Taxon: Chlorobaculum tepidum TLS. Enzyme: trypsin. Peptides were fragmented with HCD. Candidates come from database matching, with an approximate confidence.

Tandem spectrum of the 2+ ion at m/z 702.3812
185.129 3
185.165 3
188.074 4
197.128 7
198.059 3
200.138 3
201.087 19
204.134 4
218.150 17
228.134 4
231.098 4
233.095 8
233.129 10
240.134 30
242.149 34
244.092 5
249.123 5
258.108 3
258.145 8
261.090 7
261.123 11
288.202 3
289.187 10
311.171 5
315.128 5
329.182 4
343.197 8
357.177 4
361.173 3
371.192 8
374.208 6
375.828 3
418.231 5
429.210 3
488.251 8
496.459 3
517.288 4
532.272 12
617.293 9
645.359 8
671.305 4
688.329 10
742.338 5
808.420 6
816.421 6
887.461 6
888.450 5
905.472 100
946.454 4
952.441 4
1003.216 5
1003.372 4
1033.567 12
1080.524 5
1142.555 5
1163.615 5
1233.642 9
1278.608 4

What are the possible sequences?
GIAEKPYLNEAAK
Est. probability: 99%

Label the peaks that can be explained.
| m/z | ion |
|---|---|
| 185.129 | int. IA |
| 200.138 | y2-H2O |
| 201.087 | int. AE |
| 218.150 | y2 |
| 228.134 | int. LN |
| 233.129 | int. PY-CO |
| 240.134 | int. EK-H2O |
| 242.149 | b3 |
| 244.092 | int. NE |
| 258.145 | int. EK |
| 261.123 | int. PY |
| 289.187 | y3 |
| 311.171 | int. AEK-H2O |
| 315.128 | int. NEA |
| 329.182 | int. AEK |
| 343.197 | a4 |
| 357.177 | int. LNE |
| 371.192 | b4 |
| 374.208 | int. PYL |
| 418.231 | y4 |
| 488.251 | int. PYLN |
| 517.288 | y9(2+) |
| 532.272 | y5 |
| 617.293 | int. PYLNE |
| 645.359 | y6 |
| 688.329 | int. PYLNEA |
| 808.420 | y7 |
| 887.461 | y8-H2O |
| 888.450 | y8-NH3 |
| 905.472 | y8 |
| 1033.567 | y9 |
| 1233.642 | y11 |

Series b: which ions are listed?
b3 and b4.

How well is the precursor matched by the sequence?
The error is +1.6 ppm relative to the theoretical m/z of 702.3801.

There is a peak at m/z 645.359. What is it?
The peak at m/z 645.359 is y6: the last 6 residues (LNEAAK), charge 1+.

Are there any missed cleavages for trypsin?
It has none.